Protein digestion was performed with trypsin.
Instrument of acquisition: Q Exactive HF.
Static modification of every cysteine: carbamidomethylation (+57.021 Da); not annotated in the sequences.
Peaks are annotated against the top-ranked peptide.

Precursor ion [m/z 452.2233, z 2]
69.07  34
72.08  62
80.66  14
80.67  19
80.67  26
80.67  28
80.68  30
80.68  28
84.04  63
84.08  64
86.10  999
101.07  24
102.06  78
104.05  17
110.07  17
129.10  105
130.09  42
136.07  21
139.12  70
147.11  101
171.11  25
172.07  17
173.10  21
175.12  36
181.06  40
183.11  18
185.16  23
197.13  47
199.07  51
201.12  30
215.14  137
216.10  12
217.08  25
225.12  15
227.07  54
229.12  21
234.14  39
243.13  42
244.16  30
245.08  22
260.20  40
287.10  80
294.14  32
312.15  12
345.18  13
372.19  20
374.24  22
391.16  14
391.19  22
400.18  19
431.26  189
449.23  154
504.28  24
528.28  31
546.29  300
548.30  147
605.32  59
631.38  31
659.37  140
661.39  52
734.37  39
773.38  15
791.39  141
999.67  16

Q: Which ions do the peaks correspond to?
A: 147.11 = y1 | 260.20 = y2 | 374.24 = y3 | 431.26 = y4 | 546.29 = y5 | 659.37 = y6 | 245.08 = b2 | 129.10 = y1-H2O | 130.09 = y1-NH3 | 528.28 = y5-H2O | 227.07 = b2-H2O | 102.06 = a1 | 217.08 = a2 | 172.07 = internal-GN | 201.12 = internal-DL-CO | 229.12 = internal-DL | 287.10 = internal-DGN | 400.18 = internal-LDGN | 84.04 = imm. E-H2O | 84.08 = imm. K-NH3 | 86.10 = imm. L/I

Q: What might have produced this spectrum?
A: EDLDGNIK - firm

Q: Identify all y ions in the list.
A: y1, y2, y3, y4, y5 and y6.

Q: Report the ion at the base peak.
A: m/z 86.10 is identified as imm. L/I, representing the immonium ion of leucine or isoleucine.